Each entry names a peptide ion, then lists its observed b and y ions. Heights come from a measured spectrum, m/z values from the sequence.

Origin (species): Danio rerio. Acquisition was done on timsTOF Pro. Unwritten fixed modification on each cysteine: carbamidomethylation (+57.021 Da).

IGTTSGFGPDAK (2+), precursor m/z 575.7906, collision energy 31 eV
218.150 29 y2
272.160 22 b3
333.177 25 y3
373.208 4 b4
430.230 100 y4
460.240 37 b5
487.251 88 y5
634.320 36 y6
691.341 51 y7
778.373 51 y8
879.421 20 y9
933.431 16 b10
980.468 11 y10
1037.490 42 y11

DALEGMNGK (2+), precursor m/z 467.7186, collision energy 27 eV
300.155 21 b3
318.177 14 y3
429.198 21 b4
449.218 25 y4
486.219 5 b5
506.239 100 y5
617.260 15 b6
635.282 96 y6
748.366 35 y7
819.403 12 y8

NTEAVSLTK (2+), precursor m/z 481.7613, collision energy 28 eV
216.098 18 b2
248.160 48 y2
345.140 12 b3
361.245 100 y3
416.178 46 b4
448.277 39 y4
547.345 89 y5
618.382 82 y6
715.362 21 b7
747.425 45 y7
848.472 8 y8

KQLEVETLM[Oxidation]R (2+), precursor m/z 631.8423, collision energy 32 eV
257.161 52 b2
322.154 48 y2
370.245 26 b3
435.238 14 y3
499.287 71 b4
536.286 53 y4
598.356 26 b5
665.329 100 y5
727.398 26 b6
764.397 53 y6
893.440 57 y7
1006.524 51 y8
1134.582 49 y9

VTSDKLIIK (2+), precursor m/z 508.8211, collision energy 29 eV
260.197 23 y2
373.281 72 y3
403.182 100 b4
486.365 61 y4
531.277 64 b5
614.460 90 y5
644.361 75 b6
729.487 59 y6
757.445 57 b7
816.519 90 y7
870.529 23 b8
917.567 82 y8

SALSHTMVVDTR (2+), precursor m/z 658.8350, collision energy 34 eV
272.160 52 b3
276.167 83 y2
359.193 23 b4
391.194 84 y3
490.262 100 y4
496.251 47 b5
589.330 49 y5
597.299 70 b6
720.371 14 y6
821.419 45 y7
1045.510 29 y9

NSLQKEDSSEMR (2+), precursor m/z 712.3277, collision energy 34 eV
306.159 100 y2
315.166 36 b3
443.225 37 b4
609.266 12 y5
724.293 20 y6
815.389 31 b7
853.336 56 y7

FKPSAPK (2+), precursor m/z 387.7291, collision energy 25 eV
244.166 26 y2
315.203 20 y3
402.235 19 y4
499.287 100 y5
531.293 4 b5
627.382 5 y6

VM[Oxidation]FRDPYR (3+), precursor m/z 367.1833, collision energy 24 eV
338.182 32 y2
353.685 19 y5++
427.219 33 y6++
435.235 100 y3
500.737 30 y7++
550.262 19 y4
550.281 15 b4
665.308 20 b5
706.363 34 y5
762.360 22 b6

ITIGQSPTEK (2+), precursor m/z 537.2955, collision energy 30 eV
215.139 21 b2
276.155 17 y2
377.203 15 y3
385.245 15 b4
474.256 100 y4
513.303 8 b5
561.288 62 y5
689.346 20 y6
746.368 94 y7
859.452 68 y8
960.500 44 y9

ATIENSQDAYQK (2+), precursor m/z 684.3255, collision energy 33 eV
275.171 3 y2
286.176 21 b3
415.219 17 b4
438.235 37 y3
509.272 52 y4
529.262 16 b5
616.294 14 b6
624.299 33 y5
744.352 14 b7
752.357 31 y6
839.389 35 y7
859.379 9 b8
930.416 12 b9
953.432 72 y8
1082.475 100 y9
1093.480 2 b10
1195.559 16 y10
1221.538 12 b11

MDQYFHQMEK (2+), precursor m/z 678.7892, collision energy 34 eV
247.075 23 b2
276.155 30 y2
375.133 100 b3
407.196 77 y3
535.254 88 y4
538.197 37 b4
672.313 76 y5
685.265 32 b5
819.382 64 y6
822.324 39 b6
950.383 35 b7
982.445 42 y7
1081.423 7 b8
1110.504 15 y8
1210.466 7 b9

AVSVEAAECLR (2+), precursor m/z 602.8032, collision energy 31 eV
258.145 26 b3
288.203 12 y2
357.213 37 b4
448.234 29 y3
486.256 39 b5
557.293 7 b6
577.276 43 y4
648.313 74 y5
719.350 86 y6
757.373 9 b8
848.393 100 y7
947.461 24 y8
1034.494 35 y9

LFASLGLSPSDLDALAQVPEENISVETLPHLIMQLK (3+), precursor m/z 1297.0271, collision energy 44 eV
332.197 36 b3
388.255 100 y3
419.229 89 b4
519.296 44 y4
532.313 45 b5
589.334 29 b6
597.357 60 y10++
702.419 27 b7
754.929 99 y13++
789.451 11 b8
973.535 14 b10
1095.596 15 y19++
1159.625 64 y20++
1195.143 30 y21++
1251.685 43 y22++
1550.815 11 y28++